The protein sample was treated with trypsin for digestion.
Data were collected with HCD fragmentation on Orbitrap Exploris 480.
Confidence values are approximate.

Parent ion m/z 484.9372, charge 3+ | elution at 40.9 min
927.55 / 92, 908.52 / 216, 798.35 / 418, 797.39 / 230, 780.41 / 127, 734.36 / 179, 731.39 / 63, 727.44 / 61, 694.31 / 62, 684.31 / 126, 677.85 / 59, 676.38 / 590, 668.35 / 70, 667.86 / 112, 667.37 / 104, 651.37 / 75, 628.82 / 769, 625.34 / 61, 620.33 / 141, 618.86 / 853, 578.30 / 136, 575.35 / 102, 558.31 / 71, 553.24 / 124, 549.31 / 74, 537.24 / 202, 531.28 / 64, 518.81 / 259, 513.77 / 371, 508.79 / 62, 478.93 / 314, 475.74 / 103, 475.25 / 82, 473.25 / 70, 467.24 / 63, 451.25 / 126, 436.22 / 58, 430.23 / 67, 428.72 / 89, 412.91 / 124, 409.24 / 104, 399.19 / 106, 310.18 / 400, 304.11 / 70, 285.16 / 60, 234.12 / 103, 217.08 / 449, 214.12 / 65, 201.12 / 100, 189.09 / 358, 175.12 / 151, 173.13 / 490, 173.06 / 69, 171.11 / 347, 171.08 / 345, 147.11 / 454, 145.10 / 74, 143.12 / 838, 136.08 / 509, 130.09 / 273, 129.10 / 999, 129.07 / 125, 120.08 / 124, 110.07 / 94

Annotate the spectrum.
147.11	y1
310.18	y2
409.24	y3
651.37	y5
780.41	y6
518.81	y8²⁺
575.35	y9²⁺
618.86	y10²⁺
412.91	y10³⁺
676.38	y11²⁺
451.25	y11³⁺
217.08	b2
304.11	b3
129.10	y1-H2O
130.09	y1-NH3
667.37	y11-H2O²⁺
667.86	y11-NH3²⁺
513.77	b9-H2O²⁺
189.09	a2
478.93	prec-H2O³⁺
173.13	int SL-CO
201.12	int SL
136.08	imm. Y

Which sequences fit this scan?
TDSLKKEELVYK
ID confidence: 0.99